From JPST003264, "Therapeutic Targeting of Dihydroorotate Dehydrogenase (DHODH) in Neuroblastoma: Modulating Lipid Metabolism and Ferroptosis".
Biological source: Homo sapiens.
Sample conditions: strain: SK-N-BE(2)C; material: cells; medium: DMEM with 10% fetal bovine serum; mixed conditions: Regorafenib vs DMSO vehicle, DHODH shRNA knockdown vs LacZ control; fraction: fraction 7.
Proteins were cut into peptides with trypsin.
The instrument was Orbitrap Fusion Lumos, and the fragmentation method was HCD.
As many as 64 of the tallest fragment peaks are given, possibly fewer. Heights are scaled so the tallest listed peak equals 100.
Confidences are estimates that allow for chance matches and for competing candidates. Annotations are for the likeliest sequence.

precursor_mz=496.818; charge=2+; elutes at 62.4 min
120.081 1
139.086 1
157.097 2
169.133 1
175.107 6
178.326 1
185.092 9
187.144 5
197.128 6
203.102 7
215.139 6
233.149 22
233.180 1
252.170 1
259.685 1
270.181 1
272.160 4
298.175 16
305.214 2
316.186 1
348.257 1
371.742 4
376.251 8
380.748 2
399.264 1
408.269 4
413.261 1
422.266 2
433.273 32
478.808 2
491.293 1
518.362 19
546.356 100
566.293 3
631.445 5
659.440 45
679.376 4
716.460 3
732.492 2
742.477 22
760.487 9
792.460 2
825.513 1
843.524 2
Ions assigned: y2 (233.149), b1 (376.251), b2 (433.273), b3 (546.356), b4 (659.440), b5 (760.487), y2-H2O (215.139), y3-H2O (316.186), b5-H2O (742.477), b6-H2O (843.524), a1 (348.257), a3 (518.362), a4 (631.445), a5 (732.492), internal-TT-CO (175.107), internal-TT-H2O (185.092), internal-TT (203.102), whole tag (305.214)
Likeliest peptide: [TMTpro]-AGILTTL, very likely
Theoretical neutral mass: 991.6238 Da
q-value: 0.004
Organism: Homo sapiens
Order taken from the database: T6-L7